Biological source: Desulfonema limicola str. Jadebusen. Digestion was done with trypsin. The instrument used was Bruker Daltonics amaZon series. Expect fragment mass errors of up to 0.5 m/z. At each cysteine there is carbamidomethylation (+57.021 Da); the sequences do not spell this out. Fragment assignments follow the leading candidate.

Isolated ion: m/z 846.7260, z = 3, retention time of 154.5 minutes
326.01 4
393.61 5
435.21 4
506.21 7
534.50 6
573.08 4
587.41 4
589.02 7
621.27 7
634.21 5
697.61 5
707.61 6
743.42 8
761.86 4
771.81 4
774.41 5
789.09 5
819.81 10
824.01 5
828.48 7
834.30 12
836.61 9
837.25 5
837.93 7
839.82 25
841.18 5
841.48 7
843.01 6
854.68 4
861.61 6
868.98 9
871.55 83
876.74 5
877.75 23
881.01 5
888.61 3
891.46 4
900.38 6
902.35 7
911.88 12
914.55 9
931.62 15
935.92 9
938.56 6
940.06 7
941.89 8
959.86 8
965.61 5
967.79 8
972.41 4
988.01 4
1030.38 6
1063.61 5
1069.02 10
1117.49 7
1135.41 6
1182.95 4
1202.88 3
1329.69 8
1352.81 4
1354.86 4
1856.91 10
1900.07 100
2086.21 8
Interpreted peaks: 435.21 is y3 +MER, 534.50 is y4 +V, 871.55 is y7 +SYS, 843.01 is y14^2+, 900.38 is y16^2+ +GG, 1900.07 is y17 +T, 854.68 is b9, 967.79 is b10 +L, 877.75 is b17^2+, 959.86 is b18^2+ +Y, 1182.95 is b22^2+, 836.61 is b9-H2O, 868.98 is b17-H2O^2+, 2086.21 is b20-H2O, 834.30 is y14-H2O^2+ or b16^2+, 841.18 is precursor-H2O^3+
Best candidate: VIIDPTTGGLGYGMEYSYSVMER
Conf.: 90%
Other possibilities: none in contention
Monoisotopic mass: 2537.1818 Da; Precursor error: -10.1 ppm; Share of listed intensity explained: 48%